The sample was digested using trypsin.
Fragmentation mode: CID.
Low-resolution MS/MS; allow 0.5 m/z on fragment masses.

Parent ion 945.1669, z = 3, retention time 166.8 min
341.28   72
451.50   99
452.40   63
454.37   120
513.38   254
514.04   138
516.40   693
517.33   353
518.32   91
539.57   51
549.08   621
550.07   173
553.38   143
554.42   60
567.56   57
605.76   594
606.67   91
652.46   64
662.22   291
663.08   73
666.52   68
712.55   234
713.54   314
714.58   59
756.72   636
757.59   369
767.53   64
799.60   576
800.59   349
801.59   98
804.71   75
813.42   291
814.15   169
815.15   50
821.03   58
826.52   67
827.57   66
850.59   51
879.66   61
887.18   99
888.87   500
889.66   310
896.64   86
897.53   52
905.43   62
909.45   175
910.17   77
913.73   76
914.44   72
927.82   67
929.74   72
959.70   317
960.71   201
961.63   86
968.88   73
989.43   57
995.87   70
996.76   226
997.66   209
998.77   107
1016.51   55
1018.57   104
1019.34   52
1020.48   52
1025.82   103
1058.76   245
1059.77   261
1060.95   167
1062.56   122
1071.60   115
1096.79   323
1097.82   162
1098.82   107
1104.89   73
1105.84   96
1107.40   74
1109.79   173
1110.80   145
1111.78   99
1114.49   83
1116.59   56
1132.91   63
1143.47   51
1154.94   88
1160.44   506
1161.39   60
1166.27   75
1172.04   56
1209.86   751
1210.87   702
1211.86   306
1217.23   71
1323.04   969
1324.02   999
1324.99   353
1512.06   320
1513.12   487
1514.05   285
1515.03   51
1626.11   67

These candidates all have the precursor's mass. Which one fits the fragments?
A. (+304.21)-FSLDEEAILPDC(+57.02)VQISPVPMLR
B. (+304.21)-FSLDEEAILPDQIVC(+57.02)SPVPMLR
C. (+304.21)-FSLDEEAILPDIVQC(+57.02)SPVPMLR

Answer: B
b and y ions matched in the spectrum: 16 for A, 19 for B and 17 for C.

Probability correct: 0.99
Annotation: 516.40 is y4; 539.57 is b2; 549.08 is b7++; 652.46 is b3; 662.22 is b9++; 712.55 is y6; 756.72 is y13++; 767.53 is b4; 799.60 is y7; 800.59 is y7 isotope; 813.42 is y14++; 888.87 is b13++; 896.64 is b5; 897.53 is b5 isotope; 905.43 is y16++; 959.70 is y8; 960.71 is y8 isotope; 1058.76 is y9; 1096.79 is b7; 1097.82 is b7 isotope; 1209.86 is b8; 1210.87 is b8 isotope; 1323.04 is b9; 1324.02 is b9 isotope; 1512.06 is y13